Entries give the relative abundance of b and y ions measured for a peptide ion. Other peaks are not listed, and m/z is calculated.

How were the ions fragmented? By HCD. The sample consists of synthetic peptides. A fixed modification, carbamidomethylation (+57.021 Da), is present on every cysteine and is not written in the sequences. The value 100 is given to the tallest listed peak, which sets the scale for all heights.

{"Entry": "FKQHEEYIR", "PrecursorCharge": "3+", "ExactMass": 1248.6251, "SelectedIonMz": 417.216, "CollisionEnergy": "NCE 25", "ms2": [[175.119,22,"y_1"],[226.137,3,"y_3^2+"],[271.148,18,"b_4^2+"],[276.171,12,"b_2"],[288.203,13,"y_2"],[335.669,28,"b_5^2+"],[355.179,3,"y_5^2+"],[400.190,20,"b_6^2+"],[404.229,3,"b_3"],[423.709,28,"y_6^2+"],[451.266,38,"y_3"],[481.722,5,"b_7^2+"],[487.738,40,"y_7^2+"],[538.264,2,"b_8^2+"],[541.288,13,"b_4"],[551.786,100,"y_8^2+"],[580.309,36,"y_4"],[670.331,1,"b_5"],[709.352,28,"y_5"],[799.373,1,"b_6"],[846.410,9,"y_6"],[962.437,1,"b_7"],[974.469,2,"y_7"]]}

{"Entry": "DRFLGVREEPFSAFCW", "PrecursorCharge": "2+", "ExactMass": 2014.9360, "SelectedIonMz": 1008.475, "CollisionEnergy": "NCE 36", "ms2": [[205.097,11,"y_1"],[272.135,35,"b_2"],[365.128,95,"y_2"],[419.204,9,"b_3"],[487.264,7,"b_8^2+"],[512.196,7,"y_3"],[532.288,12,"b_4"],[551.786,30,"b_9^2+"],[589.309,8,"b_5"],[600.312,4,"b_10^2+"],[670.265,3,"y_5"],[673.846,10,"b_11^2+"],[688.378,17,"b_6"],[717.362,20,"b_12^2+"],[752.881,20,"b_13^2+"],[826.415,16,"b_14^2+"],[844.479,10,"b_7"],[906.430,20,"b_15^2+"],[914.387,16,"y_7"],[950.962,100,"y_15^2+"],[973.521,6,"b_8"],[1102.564,7,"b_9"],[1328.573,2,"y_10"],[1484.663,2,"y_12"]]}

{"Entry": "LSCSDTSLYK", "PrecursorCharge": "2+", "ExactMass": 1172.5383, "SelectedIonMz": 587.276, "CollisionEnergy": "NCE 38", "ms2": [[147.113,69,"y_1"],[201.123,58,"b_2"],[310.176,100,"y_2"],[423.260,31,"y_3"],[487.218,6,"y_8^2+"],[510.292,47,"y_4"],[611.340,61,"y_5"],[664.261,6,"b_6"],[726.367,36,"y_6"],[813.399,91,"y_7"],[973.430,51,"y_8"],[1060.462,59,"y_9"]]}

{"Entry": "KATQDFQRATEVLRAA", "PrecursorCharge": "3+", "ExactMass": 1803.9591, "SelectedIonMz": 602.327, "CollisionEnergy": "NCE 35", "ms2": [[161.092,4,"y_2"],[200.139,13,"b_2"],[301.187,2,"b_3"],[317.193,3,"y_3"],[429.246,1,"b_4"],[430.277,4,"y_4"],[488.254,2,"b_8^2+"],[493.791,4,"y_9^2+"],[523.773,1,"b_9^2+"],[529.346,9,"y_5"],[544.273,4,"b_5"],[557.820,5,"y_10^2+"],[574.296,1,"b_10^2+"],[631.354,47,"y_11^2+"],[638.818,4,"b_11^2+"],[658.388,4,"y_6"],[688.352,3,"b_12^2+"],[688.868,25,"y_12^2+"],[691.341,1,"b_6"],[744.894,6,"b_13^2+"],[752.897,23,"y_13^2+"],[759.436,7,"y_7"],[803.421,88,"y_14^2+"],[838.939,100,"y_15^2+"]]}